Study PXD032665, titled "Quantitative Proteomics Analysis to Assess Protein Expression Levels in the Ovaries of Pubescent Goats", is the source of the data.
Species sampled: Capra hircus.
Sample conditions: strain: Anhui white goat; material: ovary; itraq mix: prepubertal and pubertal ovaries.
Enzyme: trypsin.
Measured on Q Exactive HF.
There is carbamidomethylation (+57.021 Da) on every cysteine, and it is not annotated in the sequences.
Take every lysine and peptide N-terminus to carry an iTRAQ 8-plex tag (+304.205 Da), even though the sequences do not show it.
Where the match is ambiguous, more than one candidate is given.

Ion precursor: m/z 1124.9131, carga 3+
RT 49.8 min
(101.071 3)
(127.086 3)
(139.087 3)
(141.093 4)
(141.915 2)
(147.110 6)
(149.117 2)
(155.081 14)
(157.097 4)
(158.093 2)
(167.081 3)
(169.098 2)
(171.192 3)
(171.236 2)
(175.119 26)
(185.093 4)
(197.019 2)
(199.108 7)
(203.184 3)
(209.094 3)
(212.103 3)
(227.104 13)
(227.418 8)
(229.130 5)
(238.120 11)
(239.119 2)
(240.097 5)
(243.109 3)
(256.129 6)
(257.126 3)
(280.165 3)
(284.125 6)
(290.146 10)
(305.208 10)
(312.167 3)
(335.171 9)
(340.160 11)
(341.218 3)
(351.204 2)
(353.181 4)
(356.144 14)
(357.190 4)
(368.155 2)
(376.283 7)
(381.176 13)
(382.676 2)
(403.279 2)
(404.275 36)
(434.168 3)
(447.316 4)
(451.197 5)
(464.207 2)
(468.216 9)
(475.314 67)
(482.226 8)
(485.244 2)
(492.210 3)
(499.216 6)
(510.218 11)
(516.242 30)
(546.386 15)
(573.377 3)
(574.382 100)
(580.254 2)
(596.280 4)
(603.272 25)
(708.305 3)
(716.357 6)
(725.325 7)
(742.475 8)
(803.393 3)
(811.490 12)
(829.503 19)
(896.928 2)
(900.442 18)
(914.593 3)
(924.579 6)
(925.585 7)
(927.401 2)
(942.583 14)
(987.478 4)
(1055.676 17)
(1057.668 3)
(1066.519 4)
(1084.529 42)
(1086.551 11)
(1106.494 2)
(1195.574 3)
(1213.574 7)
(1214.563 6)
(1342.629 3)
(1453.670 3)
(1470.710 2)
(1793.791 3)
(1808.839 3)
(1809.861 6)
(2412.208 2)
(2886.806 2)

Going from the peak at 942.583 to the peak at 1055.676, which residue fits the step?
Between the peaks lies a gap of 113.093, matching leucine or isoleucine (L/I), for which the residue mass is 113.084.

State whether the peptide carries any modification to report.
No.

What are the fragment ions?
y1+ +R = 175.119; y2+ +D = 290.146; y4+ +PE = 516.242; y5+ +S = 603.272; y6+ +L = 716.357; y7+ +S = 803.393; y8+ +P = 900.442; y9+ +S = 987.478; y10+ +P = 1084.529; y11+ +E = 1213.574; y17+ = 1808.839; b1+ +V = 404.275; b2+ +A = 475.314; b3+ +V = 574.382; b5+ +PA = 742.475; b6+ +S = 829.503; b7+ +I = 942.583; b8+ +L = 1055.676; y1-NH3+ = 158.093; y4-NH3+ = 499.216; y9-H2O++ = 485.244; y10-H2O+ = 1066.519; y11-H2O+ = 1195.574; y26-H2O++ = 1342.629; b6-H2O+ = 811.490; b7-H2O+ = 924.579; a1+ = 376.283; a2+ = 447.316; a3+ = 546.386; a7+ = 914.593; int PG-CO = 127.086; int PG = 155.081; int PS-CO = 157.097; int PS-H2O = 167.081; int PA = 169.098; int PS = 185.093; int PE-CO = 199.108; int PE-H2O = 209.094; int PGG = 212.103; int PE = 227.104; int QQ-CO = 229.130; int PAS-H2O = 238.120; int GGQ = 243.109; int PAS = 256.129; int QQ = 257.126; int GPE = 284.125; int PGGQ = 340.160; int PEE = 356.144; int PGPE = 381.176; int PGPEE = 510.218; int PGGQQQ = 596.280; imm(Q) = 101.071; b7-H2O+ iso1 = 925.585

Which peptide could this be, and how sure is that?
#1 VAVPASILPGPEEPGGQQQEPSPSLSPEDR (almost certain, 99%)